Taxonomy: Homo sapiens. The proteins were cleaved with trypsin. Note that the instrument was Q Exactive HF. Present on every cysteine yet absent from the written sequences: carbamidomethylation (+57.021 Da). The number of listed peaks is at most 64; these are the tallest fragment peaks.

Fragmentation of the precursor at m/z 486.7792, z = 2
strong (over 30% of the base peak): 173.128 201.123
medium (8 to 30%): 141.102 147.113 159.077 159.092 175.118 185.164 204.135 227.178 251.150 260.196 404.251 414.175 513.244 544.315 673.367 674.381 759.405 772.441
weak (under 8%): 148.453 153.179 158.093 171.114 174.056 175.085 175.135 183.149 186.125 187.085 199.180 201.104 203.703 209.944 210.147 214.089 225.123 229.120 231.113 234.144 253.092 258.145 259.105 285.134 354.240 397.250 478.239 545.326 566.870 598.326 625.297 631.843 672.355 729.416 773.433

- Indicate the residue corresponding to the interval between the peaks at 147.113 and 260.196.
  The observed gap, 113.083, agrees with the residue mass of leucine or isoleucine (L/I), 113.084.

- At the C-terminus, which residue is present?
  K, lysine.

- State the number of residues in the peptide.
  Number of residues: 8.

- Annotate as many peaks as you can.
  * 147.113 = y1
* 260.196 = y2
* 673.367 = y5
* 772.441 = y6
* 201.123 = b2
* 173.128 = a2
* 414.175 = internal EFH
* 513.244 = internal VEFH

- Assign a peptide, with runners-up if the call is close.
  SLVEFHLK (very high, 99%)

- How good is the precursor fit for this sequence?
  Theoretical m/z = 486.7793, thus error = -0.2 ppm.

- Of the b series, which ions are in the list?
  b2.

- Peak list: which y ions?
  y1, y2, y5 and y6.